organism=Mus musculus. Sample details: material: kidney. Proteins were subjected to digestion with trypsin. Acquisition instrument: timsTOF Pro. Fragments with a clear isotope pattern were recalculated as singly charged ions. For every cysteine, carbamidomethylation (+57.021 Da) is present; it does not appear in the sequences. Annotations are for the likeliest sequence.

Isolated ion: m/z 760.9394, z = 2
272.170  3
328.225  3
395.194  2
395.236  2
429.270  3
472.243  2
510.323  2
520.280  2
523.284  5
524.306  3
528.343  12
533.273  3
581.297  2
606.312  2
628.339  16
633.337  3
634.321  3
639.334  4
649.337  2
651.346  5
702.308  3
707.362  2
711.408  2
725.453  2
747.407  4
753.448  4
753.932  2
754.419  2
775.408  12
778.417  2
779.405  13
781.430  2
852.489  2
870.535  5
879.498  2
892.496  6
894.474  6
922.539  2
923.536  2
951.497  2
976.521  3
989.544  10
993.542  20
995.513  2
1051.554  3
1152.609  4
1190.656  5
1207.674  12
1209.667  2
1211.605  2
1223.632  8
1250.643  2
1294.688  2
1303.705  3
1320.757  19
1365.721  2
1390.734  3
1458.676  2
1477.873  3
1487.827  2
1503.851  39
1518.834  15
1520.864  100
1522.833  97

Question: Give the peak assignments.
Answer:
b3	328.225
y3	395.236
b4-H2O	510.323
y4	523.284
b4	528.343
y5-H2O	633.337
y5-NH3	634.321
y5	651.346
b6-NH3	725.453
y6	779.405
b7	870.535
y7	892.496
y8-NH3	976.521
y8	993.542

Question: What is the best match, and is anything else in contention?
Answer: ITLK[Lactyl]TLQQQTFK, 90%

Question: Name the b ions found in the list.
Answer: b3, b4 and b7.

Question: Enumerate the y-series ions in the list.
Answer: y3, y4, y5, y6, y7 and y8.